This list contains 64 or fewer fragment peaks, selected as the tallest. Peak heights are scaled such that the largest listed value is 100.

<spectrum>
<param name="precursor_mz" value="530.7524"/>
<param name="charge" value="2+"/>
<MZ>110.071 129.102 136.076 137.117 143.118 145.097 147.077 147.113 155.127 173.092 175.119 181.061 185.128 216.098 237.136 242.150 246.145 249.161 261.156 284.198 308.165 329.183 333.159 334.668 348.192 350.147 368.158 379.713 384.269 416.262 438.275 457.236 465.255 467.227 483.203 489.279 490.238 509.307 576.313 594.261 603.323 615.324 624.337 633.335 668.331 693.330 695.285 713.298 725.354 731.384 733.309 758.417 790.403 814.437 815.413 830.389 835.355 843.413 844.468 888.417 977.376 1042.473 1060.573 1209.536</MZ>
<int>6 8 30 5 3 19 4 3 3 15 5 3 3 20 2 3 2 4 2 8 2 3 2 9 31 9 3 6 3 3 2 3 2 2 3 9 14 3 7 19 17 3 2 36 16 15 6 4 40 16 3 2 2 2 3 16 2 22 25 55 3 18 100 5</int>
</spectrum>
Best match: TAYGPNGMNK(+8)
Posterior probability: 0.99
Monoisotopic mass: 1059.4899 Da
Precursor error: +0.3 ppm
Explained intensity: 30%
Cleavages seen: 6 of 9
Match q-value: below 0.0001
Stretches of unproven order: T1-A2, G7-N9
Fragment assignments:
imm. Y: 136.076
y1-H2O: 137.117
a2: 145.097
y1: 155.127
b2: 173.092
a3: 308.165
y6^2: 334.668
y4: 457.236
b5: 490.238
y6: 668.331
y7: 725.354
y8: 888.417

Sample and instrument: Source organism: Homo sapiens. The study identifies proteins that interact with PD-1 in Jurkat T cells expressing Twin-Strep-tagged PD-1 after contact with SILAC heavy-labelled Raji B cells, expressing or lacking PD-L1, that present the superantigen SEE. Cells were analysed before stimulation and after 2 min of stimulation, in three independent replicates. enzyme=trypsin. Analysis was carried out on Orbitrap Fusion Lumos. Fragment peaks have been charge-reduced to 1+ wherever their charge could be determined.